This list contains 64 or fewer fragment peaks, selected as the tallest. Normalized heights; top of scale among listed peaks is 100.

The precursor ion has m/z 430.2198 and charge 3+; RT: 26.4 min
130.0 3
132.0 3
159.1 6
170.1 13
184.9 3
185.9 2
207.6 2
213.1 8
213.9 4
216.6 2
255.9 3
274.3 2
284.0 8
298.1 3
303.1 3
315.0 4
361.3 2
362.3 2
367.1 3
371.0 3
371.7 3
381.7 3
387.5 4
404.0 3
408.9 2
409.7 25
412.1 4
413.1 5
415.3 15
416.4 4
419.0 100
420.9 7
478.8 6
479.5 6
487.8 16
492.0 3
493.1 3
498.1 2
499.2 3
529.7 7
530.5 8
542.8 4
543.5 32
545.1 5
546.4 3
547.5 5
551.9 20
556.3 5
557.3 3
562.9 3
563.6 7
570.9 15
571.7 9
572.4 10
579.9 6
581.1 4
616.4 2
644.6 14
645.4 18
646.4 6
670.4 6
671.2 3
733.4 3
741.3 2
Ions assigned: [(733.4, "y5"), (487.8, "y7^2"), (551.9, "y8^2"), (556.3, "b4")]
First choice: WQQIWDERK (0.99)
Mods: none
Calculated mass: 1287.6360 Da
Mass error: +1.2 ppm
Matched intensity: 9%
Bond coverage: 3 of 8
Protein's organism: Akkermansia muciniphila
Residues whose order the peaks leave open: Q3-I4, W5-K9

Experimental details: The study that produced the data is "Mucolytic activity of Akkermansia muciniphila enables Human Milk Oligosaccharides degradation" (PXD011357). The sample was prepared from Akkermansia muciniphila ATCC BAA-835. Cell pellets lysed in SDS/DTT buffer by sonication; 40 µg protein run on a Bis-Tris gel, each lane cut into 3 slices, in-gel trypsin digestion; nLC-MS/MS on LTQ-Orbitrap XL, MaxQuant label-free quantification. Sample details: strain: Muc T (ATCC BAA-835); material: cells; genotype: wild type; medium: basal medium with 0.5% purified mucin; time: 15 h. Proteins were digested with trypsin. Fragmentation by CID. Fragment m/z values are accurate only to about 0.5.